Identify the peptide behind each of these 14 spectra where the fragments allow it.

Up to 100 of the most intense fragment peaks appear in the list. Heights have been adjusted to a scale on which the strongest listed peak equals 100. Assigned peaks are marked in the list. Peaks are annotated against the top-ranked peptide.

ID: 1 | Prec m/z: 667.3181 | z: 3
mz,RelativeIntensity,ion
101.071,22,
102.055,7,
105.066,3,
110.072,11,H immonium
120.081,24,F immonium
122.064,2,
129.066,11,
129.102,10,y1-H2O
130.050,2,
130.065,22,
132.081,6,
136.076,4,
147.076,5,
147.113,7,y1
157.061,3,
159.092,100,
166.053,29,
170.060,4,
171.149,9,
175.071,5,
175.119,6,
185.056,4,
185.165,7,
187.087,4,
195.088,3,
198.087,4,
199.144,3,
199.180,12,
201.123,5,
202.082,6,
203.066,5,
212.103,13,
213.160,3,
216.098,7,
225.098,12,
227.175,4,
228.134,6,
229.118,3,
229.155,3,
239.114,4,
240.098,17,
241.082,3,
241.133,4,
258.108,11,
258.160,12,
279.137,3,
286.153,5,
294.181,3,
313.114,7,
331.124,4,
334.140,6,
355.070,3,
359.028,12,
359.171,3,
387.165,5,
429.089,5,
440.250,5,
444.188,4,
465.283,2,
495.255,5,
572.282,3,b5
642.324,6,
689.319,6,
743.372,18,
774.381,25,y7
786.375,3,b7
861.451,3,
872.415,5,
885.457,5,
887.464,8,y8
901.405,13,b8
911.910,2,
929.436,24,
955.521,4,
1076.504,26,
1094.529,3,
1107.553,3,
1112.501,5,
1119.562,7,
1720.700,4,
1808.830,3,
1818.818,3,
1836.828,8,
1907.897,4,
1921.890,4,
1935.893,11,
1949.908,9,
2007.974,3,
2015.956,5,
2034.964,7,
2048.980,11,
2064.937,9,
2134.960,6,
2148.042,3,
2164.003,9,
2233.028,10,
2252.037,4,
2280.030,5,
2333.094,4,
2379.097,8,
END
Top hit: HVTSFVDDPN(deam)LPC(cam)DAALK
Confidence: 0.60
Runners-up: n/a

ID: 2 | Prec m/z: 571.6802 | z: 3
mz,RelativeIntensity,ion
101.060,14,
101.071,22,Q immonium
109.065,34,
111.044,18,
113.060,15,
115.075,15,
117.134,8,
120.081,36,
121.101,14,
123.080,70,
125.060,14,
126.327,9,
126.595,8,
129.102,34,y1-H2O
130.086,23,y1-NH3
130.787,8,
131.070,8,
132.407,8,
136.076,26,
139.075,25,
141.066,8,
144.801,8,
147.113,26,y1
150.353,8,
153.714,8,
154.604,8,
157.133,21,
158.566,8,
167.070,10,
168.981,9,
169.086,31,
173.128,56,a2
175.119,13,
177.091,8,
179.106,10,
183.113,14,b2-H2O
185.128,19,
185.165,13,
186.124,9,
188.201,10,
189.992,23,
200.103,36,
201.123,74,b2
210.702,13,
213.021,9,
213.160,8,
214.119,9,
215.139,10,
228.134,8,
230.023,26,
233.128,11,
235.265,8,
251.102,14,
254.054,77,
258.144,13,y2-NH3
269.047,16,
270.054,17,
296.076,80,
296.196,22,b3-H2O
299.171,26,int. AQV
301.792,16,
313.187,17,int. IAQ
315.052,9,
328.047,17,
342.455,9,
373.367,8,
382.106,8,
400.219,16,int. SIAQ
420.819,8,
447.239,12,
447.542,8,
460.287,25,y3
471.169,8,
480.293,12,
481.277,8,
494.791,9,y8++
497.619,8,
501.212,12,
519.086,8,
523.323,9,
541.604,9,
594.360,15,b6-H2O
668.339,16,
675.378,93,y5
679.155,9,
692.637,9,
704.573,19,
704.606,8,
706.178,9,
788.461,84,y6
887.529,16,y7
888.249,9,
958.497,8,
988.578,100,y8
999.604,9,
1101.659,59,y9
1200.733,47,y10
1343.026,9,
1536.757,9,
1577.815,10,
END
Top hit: LSIAQVLTVISQK(cam)QK
Confidence: 0.75
Runners-up: n/a

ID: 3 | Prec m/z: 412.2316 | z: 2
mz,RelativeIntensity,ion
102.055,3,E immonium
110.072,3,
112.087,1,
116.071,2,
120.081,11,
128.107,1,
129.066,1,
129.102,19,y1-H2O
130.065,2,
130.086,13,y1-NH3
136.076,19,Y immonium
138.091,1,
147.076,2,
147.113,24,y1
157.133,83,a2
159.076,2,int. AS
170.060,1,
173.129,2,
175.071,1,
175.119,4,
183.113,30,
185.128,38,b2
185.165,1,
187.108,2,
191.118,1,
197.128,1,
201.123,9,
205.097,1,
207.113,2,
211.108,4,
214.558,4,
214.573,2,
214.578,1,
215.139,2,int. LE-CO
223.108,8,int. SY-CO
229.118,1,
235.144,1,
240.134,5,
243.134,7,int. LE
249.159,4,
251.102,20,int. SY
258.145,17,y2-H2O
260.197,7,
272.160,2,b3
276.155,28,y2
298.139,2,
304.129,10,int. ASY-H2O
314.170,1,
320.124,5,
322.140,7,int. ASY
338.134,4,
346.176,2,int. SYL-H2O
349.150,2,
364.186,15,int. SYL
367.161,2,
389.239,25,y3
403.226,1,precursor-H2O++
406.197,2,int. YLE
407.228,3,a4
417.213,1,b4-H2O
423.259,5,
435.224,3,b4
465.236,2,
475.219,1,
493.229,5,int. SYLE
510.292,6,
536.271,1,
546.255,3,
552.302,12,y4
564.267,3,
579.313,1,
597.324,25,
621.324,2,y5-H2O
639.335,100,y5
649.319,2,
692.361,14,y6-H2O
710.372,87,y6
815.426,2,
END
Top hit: LASYLEK
Confidence: 0.99
Runners-up: n/a
Modified residues: none
Formula: C38H62N8O12

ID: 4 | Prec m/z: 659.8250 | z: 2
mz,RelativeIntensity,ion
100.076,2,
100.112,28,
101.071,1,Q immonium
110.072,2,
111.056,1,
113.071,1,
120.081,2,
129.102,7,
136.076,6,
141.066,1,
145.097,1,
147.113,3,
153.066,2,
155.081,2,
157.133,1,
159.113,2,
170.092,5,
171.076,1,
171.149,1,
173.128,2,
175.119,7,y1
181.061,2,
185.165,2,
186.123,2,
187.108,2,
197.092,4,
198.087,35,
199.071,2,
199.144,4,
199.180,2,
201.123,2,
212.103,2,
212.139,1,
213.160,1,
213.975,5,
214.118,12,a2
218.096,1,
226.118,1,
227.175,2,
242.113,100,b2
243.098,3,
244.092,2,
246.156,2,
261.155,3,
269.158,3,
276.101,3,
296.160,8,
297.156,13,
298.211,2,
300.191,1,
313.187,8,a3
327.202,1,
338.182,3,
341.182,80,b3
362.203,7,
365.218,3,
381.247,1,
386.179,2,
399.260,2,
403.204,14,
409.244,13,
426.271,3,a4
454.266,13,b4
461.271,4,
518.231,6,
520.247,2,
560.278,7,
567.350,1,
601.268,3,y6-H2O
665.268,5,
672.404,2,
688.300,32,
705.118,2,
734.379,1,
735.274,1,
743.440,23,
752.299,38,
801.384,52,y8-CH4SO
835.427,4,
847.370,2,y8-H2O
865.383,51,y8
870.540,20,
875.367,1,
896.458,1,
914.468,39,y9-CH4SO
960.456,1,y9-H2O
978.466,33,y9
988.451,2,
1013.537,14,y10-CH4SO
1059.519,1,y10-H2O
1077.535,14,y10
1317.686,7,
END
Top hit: (+26)-SQVIVM(ox)DANGSR
Confidence: 0.25
Runners-up: n/a

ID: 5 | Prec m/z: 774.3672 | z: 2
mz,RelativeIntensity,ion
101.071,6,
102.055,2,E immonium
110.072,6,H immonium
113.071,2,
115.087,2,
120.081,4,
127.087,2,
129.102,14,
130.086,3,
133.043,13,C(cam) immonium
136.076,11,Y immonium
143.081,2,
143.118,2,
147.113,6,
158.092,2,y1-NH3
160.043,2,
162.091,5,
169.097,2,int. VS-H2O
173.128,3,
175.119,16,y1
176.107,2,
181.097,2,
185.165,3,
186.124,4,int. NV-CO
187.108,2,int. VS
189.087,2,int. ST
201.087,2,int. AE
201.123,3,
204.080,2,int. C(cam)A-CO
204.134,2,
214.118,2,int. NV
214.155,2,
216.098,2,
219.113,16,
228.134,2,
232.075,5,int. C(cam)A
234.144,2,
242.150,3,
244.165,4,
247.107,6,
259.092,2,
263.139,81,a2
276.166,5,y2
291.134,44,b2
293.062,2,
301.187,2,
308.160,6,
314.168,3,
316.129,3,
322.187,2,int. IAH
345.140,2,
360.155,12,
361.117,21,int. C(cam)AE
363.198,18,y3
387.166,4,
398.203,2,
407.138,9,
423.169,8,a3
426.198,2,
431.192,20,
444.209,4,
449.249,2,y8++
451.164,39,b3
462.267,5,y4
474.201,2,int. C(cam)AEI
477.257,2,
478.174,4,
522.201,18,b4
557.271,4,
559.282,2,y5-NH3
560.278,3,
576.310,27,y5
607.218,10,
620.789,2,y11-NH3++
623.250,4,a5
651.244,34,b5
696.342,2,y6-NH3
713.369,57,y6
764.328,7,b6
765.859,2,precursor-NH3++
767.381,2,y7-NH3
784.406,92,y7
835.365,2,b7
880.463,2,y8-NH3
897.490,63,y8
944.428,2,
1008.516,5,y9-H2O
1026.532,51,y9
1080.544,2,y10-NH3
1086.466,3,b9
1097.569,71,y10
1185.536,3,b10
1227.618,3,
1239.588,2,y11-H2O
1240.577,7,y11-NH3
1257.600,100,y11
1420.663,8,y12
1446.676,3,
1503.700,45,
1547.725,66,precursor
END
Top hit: (+26)-TYC(cam)AEIAHNVSTR
Confidence: 0.85
Runners-up: n/a
Modified residues: an acetaldehyde adduct on the N-terminus and carbamidomethylation on C3

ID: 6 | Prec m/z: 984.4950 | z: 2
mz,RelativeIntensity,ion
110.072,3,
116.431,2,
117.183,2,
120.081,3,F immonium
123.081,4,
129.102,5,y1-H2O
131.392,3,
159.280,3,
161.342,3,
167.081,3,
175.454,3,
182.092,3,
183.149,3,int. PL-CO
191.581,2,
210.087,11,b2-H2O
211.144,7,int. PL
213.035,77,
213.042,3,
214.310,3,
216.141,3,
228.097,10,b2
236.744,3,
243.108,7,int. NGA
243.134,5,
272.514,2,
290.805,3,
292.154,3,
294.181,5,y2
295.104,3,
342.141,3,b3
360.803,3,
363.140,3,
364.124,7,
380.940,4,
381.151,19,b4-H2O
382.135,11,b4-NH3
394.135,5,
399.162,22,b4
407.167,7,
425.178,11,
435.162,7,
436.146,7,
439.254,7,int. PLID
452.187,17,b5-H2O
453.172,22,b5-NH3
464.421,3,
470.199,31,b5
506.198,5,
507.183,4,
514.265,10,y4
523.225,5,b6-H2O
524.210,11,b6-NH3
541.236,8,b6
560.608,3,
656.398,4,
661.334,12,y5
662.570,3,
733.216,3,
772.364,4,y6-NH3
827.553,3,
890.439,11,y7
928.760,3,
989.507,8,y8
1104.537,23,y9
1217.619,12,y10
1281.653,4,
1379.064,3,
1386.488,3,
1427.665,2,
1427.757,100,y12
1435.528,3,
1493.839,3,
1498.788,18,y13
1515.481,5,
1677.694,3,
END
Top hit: (ac)-ANNGAAPLIDVTQFGYFK
Confidence: 0.25
Runners-up: n/a

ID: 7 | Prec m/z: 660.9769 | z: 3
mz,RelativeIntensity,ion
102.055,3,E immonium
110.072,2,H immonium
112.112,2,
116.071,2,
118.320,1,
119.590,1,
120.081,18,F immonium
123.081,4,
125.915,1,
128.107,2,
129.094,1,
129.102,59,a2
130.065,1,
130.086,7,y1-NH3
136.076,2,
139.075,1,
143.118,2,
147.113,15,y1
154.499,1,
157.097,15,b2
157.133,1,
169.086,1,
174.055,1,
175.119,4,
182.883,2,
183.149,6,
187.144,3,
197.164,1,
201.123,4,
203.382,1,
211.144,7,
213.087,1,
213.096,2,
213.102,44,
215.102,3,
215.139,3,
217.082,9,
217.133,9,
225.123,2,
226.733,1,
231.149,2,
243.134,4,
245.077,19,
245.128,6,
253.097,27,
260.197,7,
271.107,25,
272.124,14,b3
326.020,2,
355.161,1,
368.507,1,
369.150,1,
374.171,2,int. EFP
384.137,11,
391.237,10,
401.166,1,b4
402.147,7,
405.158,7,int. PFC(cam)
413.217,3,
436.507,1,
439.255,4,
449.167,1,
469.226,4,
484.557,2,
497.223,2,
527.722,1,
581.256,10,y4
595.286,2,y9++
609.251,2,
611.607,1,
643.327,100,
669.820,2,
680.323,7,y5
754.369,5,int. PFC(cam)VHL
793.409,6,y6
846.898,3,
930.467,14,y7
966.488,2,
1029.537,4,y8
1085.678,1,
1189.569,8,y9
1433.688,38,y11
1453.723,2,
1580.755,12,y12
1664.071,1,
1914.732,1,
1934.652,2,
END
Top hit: GVDEFPFC(cam)VHLVSW(diox)EK
Confidence: 0.85
Runners-up: n/a
Modified residues: carbamidomethylation on C8 and dioxidation on W14
Formula: C91H129N21O27S

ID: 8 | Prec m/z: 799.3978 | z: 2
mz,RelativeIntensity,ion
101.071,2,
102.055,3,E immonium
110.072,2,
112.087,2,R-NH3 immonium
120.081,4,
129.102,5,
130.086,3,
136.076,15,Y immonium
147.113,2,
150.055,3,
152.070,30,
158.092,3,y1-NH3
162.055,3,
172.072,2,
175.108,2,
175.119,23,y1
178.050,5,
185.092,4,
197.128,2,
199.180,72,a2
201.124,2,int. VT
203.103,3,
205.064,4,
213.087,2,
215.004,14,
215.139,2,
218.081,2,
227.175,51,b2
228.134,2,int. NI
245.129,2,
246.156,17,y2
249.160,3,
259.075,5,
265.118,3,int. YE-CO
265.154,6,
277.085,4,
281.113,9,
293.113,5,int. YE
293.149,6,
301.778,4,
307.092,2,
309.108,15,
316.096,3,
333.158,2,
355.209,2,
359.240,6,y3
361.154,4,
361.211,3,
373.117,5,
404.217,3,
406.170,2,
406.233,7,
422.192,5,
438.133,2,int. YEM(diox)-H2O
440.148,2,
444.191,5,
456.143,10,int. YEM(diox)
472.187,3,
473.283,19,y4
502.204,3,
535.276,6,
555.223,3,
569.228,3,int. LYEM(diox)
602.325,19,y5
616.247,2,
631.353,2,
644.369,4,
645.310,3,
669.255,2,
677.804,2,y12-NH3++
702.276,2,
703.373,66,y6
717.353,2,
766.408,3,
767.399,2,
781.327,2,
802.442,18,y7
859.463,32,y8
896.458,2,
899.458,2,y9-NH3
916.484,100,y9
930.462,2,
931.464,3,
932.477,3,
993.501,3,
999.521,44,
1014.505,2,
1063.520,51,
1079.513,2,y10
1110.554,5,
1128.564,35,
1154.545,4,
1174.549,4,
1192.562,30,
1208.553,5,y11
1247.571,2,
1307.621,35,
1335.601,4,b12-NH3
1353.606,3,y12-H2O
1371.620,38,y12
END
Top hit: ILYEM(diox)GGVTENIAR
Confidence: 0.90
Runners-up: n/a
Modified residues: dioxidation on M5
Formula: C68H112N18O24S

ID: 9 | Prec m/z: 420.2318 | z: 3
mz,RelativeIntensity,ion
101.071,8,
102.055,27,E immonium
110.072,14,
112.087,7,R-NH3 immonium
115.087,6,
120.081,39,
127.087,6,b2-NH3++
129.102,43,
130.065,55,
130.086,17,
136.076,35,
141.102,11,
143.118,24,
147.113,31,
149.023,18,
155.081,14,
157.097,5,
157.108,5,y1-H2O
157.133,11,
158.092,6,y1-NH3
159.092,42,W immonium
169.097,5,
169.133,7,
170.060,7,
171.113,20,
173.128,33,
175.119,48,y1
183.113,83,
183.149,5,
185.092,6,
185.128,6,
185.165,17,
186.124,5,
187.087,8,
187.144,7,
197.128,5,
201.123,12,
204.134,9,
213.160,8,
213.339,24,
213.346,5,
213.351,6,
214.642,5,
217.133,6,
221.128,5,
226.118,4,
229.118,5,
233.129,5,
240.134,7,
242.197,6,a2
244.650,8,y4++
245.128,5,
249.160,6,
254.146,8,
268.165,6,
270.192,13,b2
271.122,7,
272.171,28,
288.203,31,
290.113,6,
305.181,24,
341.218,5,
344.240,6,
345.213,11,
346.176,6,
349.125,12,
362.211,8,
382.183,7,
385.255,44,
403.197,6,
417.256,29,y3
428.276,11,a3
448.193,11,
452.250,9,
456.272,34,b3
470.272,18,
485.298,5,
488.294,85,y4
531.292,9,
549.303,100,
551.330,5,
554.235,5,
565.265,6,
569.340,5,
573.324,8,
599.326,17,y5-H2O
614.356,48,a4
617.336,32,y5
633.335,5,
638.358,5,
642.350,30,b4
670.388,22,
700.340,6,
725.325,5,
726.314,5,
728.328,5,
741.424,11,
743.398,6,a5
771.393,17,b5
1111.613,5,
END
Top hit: RIWWEAGK(cam)R
Confidence: 0.75
Runners-up: n/a

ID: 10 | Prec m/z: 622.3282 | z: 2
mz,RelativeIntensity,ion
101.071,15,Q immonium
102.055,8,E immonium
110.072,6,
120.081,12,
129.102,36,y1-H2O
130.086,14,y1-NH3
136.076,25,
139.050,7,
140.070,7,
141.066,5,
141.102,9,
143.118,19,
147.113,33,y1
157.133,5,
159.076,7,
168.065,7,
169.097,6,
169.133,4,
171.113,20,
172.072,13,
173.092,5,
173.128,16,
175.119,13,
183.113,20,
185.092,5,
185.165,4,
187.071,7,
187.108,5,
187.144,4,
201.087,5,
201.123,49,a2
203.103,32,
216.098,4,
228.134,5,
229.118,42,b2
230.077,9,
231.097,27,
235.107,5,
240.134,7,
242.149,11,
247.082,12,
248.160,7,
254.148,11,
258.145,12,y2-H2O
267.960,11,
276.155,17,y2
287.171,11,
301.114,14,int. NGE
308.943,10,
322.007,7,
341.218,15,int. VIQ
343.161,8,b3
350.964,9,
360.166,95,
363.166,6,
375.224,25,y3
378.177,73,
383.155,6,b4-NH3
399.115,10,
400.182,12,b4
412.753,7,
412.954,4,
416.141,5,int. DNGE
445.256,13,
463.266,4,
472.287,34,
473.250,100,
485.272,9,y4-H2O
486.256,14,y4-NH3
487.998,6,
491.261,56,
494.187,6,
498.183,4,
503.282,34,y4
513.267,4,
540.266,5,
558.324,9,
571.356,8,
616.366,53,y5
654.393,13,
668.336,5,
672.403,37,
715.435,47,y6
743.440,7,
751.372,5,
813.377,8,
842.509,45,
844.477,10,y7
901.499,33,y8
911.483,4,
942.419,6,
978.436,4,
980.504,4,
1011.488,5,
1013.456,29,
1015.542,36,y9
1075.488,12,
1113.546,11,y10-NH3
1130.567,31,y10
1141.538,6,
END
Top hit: LDNGEVIQVEK
Confidence: 0.99
Runners-up: n/a
Modified residues: none
Formula: C53H90N14O20
Peptide ends: one end was not made by the enzyme

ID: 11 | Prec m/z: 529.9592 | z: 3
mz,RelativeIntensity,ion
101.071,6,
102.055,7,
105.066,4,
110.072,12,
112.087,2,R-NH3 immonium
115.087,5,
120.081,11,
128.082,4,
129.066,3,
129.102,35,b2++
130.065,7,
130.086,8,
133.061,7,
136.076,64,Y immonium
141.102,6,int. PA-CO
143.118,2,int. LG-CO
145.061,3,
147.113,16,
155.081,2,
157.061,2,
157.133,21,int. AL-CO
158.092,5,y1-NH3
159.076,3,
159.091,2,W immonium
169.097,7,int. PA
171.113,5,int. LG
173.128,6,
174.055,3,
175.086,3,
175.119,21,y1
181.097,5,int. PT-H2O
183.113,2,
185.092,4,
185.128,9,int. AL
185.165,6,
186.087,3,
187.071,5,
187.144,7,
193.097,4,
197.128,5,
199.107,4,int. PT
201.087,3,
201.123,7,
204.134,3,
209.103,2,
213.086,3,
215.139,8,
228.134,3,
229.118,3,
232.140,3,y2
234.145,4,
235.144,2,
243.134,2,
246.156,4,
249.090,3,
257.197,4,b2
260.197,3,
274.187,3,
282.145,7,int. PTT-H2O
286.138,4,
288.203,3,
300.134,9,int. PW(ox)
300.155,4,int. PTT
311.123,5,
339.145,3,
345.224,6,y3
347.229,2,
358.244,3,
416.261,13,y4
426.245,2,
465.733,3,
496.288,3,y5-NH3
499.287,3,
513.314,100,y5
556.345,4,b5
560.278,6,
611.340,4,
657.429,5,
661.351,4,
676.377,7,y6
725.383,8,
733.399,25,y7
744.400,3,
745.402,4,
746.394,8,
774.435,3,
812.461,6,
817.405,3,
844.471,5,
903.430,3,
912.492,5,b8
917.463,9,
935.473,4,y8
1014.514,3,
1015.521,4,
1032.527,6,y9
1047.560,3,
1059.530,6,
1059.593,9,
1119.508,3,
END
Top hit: KKPTTPW(ox)GYPALGR
Confidence: 0.75
Runners-up: n/a

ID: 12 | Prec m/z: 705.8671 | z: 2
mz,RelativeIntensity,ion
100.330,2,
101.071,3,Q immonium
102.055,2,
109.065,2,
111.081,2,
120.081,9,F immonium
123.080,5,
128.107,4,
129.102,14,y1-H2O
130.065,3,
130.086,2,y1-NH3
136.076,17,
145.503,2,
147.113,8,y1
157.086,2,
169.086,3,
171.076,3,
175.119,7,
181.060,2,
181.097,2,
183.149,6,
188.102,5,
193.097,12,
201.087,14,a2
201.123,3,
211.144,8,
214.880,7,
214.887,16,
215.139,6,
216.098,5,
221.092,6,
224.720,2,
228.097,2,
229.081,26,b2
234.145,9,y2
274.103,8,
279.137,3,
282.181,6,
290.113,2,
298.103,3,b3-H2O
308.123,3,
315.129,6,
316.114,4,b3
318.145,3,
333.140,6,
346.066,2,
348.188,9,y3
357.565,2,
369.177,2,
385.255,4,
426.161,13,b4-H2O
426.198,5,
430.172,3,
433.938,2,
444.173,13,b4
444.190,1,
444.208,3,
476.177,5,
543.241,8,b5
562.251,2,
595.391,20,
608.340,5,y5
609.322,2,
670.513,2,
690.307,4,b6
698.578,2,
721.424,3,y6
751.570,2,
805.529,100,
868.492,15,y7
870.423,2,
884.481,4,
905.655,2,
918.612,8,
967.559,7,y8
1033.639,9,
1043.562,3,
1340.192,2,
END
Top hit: (+26)-SDSQVFLFLNSK
Confidence: 0.90
Runners-up: n/a
Modified residues: an acetaldehyde adduct on the N-terminus

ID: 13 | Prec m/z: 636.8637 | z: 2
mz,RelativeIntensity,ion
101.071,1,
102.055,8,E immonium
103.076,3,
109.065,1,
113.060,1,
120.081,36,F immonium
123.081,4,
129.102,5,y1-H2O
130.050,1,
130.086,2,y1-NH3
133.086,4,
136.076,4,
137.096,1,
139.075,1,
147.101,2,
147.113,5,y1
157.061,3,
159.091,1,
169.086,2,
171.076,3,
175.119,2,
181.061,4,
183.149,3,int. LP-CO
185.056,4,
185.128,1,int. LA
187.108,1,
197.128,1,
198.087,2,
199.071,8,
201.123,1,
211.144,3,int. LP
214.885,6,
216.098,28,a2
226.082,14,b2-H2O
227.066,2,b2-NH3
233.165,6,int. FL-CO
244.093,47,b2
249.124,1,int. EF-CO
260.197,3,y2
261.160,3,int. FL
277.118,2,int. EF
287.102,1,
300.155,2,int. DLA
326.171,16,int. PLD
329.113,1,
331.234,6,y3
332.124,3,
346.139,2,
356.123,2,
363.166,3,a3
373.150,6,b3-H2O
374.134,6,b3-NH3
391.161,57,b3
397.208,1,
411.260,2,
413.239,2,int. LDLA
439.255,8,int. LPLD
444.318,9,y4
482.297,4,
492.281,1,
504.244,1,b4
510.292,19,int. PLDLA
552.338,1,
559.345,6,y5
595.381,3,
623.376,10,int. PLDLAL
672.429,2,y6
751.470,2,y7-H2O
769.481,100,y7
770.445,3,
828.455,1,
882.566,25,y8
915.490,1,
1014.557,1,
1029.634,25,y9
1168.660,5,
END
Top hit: NEFLPLDLALK
Confidence: 0.99
Runners-up: n/a
Modified residues: none
Formula: C60H97N13O17
Peptide ends: one end was not made by the enzyme

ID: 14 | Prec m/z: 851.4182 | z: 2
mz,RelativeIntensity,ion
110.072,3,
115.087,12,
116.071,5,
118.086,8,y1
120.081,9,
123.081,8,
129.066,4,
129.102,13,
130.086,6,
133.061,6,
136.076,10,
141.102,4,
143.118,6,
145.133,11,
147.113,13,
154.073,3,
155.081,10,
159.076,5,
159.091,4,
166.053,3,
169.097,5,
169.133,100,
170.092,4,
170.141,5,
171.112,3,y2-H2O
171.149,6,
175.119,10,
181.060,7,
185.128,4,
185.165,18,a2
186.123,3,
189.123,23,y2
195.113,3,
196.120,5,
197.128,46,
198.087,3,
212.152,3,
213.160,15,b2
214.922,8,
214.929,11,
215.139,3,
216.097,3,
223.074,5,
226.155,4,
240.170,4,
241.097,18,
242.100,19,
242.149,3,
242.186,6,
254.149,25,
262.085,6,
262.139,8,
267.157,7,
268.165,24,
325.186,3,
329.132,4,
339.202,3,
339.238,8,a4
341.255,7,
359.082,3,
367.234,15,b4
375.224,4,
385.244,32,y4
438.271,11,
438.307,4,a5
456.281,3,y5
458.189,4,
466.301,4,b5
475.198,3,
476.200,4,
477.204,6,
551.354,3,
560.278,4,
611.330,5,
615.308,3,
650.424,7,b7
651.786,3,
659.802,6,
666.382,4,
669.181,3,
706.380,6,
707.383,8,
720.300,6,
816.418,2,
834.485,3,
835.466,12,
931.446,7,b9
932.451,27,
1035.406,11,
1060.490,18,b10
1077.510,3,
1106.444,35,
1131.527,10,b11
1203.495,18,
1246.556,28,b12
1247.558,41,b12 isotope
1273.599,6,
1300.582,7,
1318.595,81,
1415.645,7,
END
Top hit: VLPGVIALDEADAPVAV, carrying an iron(III) ion in place of three protons (+52.911 Da) at an undetermined site
Confidence: 0.90
Runners-up: n/a

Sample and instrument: The sample comes from Nicotiana benthamiana. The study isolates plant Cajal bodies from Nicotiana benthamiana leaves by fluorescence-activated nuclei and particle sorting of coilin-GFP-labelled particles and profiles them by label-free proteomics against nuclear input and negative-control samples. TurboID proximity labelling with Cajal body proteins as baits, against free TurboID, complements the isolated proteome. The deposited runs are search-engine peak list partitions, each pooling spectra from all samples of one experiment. The digest was prepared with trypsin. Fragment m/z values are singly charged equivalents where a charge could be assigned, and as recorded otherwise.